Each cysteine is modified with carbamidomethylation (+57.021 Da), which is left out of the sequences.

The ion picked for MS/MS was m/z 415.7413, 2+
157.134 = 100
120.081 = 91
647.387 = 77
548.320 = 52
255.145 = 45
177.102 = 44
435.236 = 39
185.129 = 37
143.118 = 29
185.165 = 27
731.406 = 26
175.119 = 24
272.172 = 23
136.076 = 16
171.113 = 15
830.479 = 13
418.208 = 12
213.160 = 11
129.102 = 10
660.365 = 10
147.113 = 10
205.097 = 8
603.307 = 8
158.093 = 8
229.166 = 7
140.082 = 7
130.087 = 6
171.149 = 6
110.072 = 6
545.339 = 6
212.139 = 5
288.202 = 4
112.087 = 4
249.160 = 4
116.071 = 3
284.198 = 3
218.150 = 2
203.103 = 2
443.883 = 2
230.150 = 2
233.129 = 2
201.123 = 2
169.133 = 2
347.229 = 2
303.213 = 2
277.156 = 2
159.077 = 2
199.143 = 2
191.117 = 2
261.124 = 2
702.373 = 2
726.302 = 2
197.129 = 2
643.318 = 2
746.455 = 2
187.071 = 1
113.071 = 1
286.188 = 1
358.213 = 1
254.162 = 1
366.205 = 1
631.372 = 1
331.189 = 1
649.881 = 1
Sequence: VADLEKR - 90%
Formula: C35H63N11O12
Monoisotopic mass: 829.4658 Da
Explained intensity: 15%
Bond coverage: 5 of 6
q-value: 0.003
Precursor neutral mass: 829.468 Da
Order not shown by the fragments: L4-E5
Ion assignments:
175.12 y1 +R
303.21 y2 +K
545.34 y4 +LE
660.37 y5 +D
731.41 y6 +A
366.21 y6^2
171.11 b2 +VA
158.09 y1-NH3
286.19 y2-NH3
143.12 a2
112.09 imm(R-NH3)

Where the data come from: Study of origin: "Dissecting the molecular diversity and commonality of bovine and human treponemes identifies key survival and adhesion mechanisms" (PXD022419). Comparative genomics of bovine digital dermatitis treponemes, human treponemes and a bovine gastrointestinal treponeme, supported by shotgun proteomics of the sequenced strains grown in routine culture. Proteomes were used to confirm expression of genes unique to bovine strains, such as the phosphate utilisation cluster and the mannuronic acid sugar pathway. Experimental condition: material: cell pellet. Digestion enzyme: trypsin. These spectra were measured on Q Exactive.